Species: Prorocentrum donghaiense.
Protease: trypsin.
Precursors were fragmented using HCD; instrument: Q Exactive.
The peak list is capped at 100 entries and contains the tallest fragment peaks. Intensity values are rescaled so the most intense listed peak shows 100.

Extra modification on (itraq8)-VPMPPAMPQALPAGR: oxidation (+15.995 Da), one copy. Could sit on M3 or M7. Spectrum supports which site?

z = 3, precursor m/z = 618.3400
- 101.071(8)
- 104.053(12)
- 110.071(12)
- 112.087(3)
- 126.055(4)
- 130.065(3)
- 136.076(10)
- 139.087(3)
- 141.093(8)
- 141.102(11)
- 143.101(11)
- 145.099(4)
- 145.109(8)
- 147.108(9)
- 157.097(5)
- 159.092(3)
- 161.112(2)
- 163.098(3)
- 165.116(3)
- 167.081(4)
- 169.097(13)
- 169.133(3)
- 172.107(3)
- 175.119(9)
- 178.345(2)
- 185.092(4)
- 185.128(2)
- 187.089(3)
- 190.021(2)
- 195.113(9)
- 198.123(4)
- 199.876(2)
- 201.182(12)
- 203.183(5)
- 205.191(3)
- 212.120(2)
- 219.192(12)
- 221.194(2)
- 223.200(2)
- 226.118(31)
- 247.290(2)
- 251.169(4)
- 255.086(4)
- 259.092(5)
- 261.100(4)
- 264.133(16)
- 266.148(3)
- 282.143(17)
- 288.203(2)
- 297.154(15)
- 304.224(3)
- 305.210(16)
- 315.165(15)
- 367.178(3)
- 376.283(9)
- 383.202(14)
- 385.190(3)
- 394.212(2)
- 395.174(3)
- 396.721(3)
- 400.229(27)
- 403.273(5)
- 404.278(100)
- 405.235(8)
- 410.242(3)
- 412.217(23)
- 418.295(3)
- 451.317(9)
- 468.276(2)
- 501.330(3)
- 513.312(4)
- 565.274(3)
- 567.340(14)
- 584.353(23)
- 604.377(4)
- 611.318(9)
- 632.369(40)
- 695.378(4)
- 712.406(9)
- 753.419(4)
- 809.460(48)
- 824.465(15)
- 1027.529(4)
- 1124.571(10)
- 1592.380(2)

The peptide is (itraq8)-VPMPPAM(ox)PQALPAGR, with the modification on M7. M7 fits y12²⁺ at 611.318, b3 at 632.369 and y11 at 1124.571; the alternative, M3, fails to.

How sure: 99%
Fragment assignments: 175.119 is y1, 400.229 is y4, 513.312 is y5, 584.353 is y6, 712.406 is y7, 809.460 is y8, 405.235 is y8²⁺, 1027.529 is y10, 1124.571 is y11, 611.318 is y12²⁺, 404.278 is b1, 501.330 is b2, 632.369 is b3, 383.202 is y4-NH3, 695.378 is y7-NH3, 396.721 is y8-NH3²⁺, 376.283 is a1, 604.377 is a3, 141.102 is internal-PA-CO, 169.097 is internal-PA, 185.128 is internal-AL, 195.113 is internal-PP, 198.123 is internal-PQ-CO, 226.118 is internal-PQ, 266.148 is internal-PPA, 297.154 is internal-PQA, 101.071 is imm Q, 104.053 is imm M, 112.087 is imm R-NH3, 305.210 is tag ion